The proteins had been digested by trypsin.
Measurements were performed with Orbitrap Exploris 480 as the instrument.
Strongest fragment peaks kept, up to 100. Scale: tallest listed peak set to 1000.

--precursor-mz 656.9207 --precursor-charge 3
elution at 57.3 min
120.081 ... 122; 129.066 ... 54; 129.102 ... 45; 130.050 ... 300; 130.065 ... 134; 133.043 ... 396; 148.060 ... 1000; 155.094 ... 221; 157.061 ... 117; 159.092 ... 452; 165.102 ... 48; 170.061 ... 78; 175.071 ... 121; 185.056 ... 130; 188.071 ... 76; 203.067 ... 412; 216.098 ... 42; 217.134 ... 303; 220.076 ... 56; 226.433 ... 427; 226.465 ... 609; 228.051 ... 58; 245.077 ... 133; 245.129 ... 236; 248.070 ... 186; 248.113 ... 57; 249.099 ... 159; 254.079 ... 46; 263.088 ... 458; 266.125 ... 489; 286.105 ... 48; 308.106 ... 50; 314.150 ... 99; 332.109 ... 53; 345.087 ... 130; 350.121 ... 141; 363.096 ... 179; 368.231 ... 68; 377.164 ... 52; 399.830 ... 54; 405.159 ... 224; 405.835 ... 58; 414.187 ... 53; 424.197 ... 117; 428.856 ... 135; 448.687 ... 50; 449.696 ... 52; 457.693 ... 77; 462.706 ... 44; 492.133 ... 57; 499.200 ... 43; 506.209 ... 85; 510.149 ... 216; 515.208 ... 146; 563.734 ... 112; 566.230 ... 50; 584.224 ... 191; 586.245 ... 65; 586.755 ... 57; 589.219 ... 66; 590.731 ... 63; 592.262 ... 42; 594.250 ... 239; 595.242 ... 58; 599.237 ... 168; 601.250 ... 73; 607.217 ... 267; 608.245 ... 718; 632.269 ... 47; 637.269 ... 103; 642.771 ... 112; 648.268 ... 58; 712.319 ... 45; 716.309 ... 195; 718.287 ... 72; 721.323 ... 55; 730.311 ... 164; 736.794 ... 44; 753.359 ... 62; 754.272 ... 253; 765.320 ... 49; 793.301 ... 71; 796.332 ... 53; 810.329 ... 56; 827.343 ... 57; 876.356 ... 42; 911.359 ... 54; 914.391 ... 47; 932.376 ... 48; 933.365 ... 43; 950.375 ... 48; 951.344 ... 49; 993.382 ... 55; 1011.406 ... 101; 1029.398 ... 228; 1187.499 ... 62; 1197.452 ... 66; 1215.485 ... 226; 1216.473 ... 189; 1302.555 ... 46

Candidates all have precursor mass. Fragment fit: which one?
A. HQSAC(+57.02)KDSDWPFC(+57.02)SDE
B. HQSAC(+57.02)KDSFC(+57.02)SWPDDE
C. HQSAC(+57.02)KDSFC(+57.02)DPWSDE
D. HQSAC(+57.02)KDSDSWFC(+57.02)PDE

Option A. Matched ions (b and y): 19 for A, 11 for B, 12 for C and 12 for D.

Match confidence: 99%
Matched peaks: 120.081 (imm. F) | 130.050 (y1-H2O) | 133.043 (imm. C(cam)) | 148.060 (y1) | 159.092 (imm. W) | 175.071 (int DS-CO) | 185.056 (int DS-H2O) | 203.067 (int DS) | 216.098 (int QS) | 217.134 (int PF-CO) | 220.076 (int C(+57.02)S-CO) | 245.077 (y2-H2O) | 245.129 (int PF) | 248.070 (int C(+57.02)S) | 248.113 (b2-H2O) | 249.099 (b2-NH3) | 263.088 (y2) | 266.125 (b2) | 308.106 (int FC(+57.02)) | 332.109 (y3-H2O) | 345.087 (int C(+57.02)SD-H2O) | 350.121 (y3) | 363.096 (int C(+57.02)SD) | 405.159 (int PFC(+57.02)) | 424.197 (b4) | 448.687 (b8-H2O++) | 457.693 (b8++) | 492.133 (y4-H2O) | 506.209 (b9-H2O++) | 510.149 (y4) | 515.208 (b9++) | 584.224 (b5) | 599.237 (b10-H2O++) | 607.217 (int PFC(+57.02)SD) | 608.245 (b10++) | 648.268 (b11-NH3++) | 712.319 (b6) | 730.311 (b12++) | 754.272 (y6) | 810.329 (b13++) | 827.343 (b7) | 911.359 (b15++) | 914.391 (b8) | 1011.406 (b9-H2O) | 1029.398 (b9) | 1187.499 (a10) | 1215.485 (b10)